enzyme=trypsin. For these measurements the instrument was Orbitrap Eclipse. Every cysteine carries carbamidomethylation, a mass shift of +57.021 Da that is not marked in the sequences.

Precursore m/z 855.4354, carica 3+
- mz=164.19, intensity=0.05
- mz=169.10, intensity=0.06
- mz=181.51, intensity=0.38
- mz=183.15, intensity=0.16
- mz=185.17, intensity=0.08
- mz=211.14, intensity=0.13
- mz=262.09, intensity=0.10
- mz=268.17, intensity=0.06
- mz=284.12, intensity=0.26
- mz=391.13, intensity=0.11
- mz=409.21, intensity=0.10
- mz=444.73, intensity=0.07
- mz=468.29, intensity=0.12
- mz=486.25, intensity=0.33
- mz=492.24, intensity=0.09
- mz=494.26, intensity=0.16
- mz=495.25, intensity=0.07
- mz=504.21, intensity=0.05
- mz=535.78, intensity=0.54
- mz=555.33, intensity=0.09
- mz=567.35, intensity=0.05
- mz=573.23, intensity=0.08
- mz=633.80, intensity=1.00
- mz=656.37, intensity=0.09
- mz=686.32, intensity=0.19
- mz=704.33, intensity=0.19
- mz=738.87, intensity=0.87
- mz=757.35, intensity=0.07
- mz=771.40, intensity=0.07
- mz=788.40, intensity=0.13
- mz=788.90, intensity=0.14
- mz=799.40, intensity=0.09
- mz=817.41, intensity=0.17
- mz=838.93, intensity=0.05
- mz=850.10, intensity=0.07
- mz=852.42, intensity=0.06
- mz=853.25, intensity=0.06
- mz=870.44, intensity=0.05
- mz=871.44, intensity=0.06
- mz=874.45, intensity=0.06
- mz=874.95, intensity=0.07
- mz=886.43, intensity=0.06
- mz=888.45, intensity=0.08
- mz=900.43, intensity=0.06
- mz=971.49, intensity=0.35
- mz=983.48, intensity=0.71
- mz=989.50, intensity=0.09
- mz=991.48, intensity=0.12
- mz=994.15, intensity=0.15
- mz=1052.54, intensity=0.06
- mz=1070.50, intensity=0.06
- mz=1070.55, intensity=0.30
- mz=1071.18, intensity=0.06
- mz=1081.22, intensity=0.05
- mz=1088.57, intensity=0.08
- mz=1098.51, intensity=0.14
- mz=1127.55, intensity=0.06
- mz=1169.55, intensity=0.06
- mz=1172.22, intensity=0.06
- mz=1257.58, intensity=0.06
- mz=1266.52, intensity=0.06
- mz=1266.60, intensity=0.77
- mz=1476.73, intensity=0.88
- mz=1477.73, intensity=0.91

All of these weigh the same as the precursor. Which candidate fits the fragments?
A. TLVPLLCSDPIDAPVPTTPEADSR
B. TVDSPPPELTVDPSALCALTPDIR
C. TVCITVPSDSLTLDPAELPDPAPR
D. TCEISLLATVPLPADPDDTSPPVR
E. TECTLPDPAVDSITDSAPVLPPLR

Option D: TCEISLLATVPLPADPDDTSPPVR. Counting the matched b and y ions gives 0 for A, 0 for B, 1 for C, 24 for D and 1 for E.

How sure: near certain, 99%
Matched peaks: 468.29 [y4], 555.33 [y5], 656.37 [y6], 771.40 [y7], 886.43 [y8], 983.48 [y9], 492.24 [y9++], 1098.51 [y10], 1169.55 [y11], 1266.60 [y12], 633.80 [y12++], 1476.73 [y14], 738.87 [y14++], 788.40 [y15++], 838.93 [y16++], 874.45 [y17++], 262.09 [b2], 391.13 [b3], 504.21 [b4], 704.33 [b6], 817.41 [b7], 888.45 [b8], 989.50 [b9], 1088.57 [b10], 573.23 [b5-H2O], 686.32 [b6-H2O], 799.40 [b7-H2O], 870.44 [b8-H2O], 971.49 [b9-H2O], 1070.55 [b10-H2O], 169.10 [internal-PA], 183.15 [internal-PL-CO], 211.14 [internal-PL], 284.12 [internal-PAD], 494.26 [internal-PLPAD], 788.90 [y15++ M+1], 871.44 [b8-H2O M+1], 874.95 [y17++ M+1], 1477.73 [y14 M+1]